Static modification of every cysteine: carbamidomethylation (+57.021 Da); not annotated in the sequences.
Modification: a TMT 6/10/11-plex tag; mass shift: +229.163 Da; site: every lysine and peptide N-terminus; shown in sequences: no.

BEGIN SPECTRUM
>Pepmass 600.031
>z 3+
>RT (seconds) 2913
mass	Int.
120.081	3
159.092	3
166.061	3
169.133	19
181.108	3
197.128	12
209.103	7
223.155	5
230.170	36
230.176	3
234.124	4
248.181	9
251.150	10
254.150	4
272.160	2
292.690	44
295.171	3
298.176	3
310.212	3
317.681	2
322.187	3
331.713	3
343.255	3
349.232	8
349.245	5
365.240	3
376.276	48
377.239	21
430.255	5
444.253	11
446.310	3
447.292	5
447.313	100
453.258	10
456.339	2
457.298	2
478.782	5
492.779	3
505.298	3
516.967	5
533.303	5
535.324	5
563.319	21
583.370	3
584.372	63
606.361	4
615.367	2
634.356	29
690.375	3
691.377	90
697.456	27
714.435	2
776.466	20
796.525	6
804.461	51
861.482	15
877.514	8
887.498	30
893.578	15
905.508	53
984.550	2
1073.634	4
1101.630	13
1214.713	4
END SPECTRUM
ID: FWAGLTPVLHAK
Match confidence: very strong
Monoisotopic mass: 1797.0707 Da | Explained intensity: 88% | Backbone bonds with an ion: 11 of 11 | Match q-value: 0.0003 | Protein match: F-box/LRR-repeat protein 16 (Fbxl16, Q5MJ12) | Position in protein: 133-144 | Observed mass: 1797.071 Da
Fragment annotation: 376.276 is y1 | 447.313 is y2 | 584.372 is y3 | 292.690 is y3 2+ | 697.456 is y4 | 349.232 is y4 2+ | 796.525 is y5 | 893.578 is y6 | 447.292 is y6 2+ | 377.239 is b1 | 563.319 is b2 | 634.356 is b3 | 691.377 is b4 | 804.461 is b5 | 905.508 is b6 | 1101.630 is b8 | 1214.713 is b9 | 887.498 is b6-H2O | 984.550 is b7-H2O | 349.245 is a1 | 535.324 is a2 | 606.361 is a3 | 776.466 is a5 | 877.514 is a6 | 1073.634 is a8 | 169.133 is internal-PV-CO | 181.108 is internal-HA-CO | 197.128 is internal-PV | 209.103 is internal-HA | 223.155 is internal-LH-CO | 251.150 is internal-LH | 254.150 is internal-GLT-H2O | 272.160 is internal-GLT | 298.176 is internal-TPV | 310.212 is internal-PVL | 322.187 is internal-LHA | 120.081 is imm F | 159.092 is imm W | 230.170 is whole tag

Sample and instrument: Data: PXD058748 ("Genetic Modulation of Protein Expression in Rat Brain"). The material is from Rattus norvegicus. Conditions of this sample: material: whole brain. Protease: trypsin. Fragmentation was carried out by HCD, with Orbitrap Fusion as the instrument.